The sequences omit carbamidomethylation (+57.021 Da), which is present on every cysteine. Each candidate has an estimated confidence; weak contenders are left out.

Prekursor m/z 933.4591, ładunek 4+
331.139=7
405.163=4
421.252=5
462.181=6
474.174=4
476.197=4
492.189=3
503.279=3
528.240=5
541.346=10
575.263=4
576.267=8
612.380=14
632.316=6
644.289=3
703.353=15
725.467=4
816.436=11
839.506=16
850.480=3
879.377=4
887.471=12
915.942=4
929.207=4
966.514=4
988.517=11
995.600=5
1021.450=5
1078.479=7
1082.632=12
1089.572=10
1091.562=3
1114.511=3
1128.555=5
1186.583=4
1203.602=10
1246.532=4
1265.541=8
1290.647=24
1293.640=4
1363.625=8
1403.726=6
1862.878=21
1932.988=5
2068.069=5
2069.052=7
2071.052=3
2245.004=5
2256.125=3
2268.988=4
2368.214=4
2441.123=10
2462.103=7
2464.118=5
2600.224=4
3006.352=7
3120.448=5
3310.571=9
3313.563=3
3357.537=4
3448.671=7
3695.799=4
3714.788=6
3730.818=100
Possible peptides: unknown

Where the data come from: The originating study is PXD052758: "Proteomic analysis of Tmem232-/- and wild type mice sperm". Taxon: Mus musculus. Recorded for this sample: material: sperm from caudal epididymis; time: 8 weeks old; multiplexed genotypes: Tmem232 knockout and wild type. Proteolysis: trypsin. For these measurements the instrument was timsTOF Pro. Where isotope peaks gave a fragment's charge, it was converted to its singly charged m/z.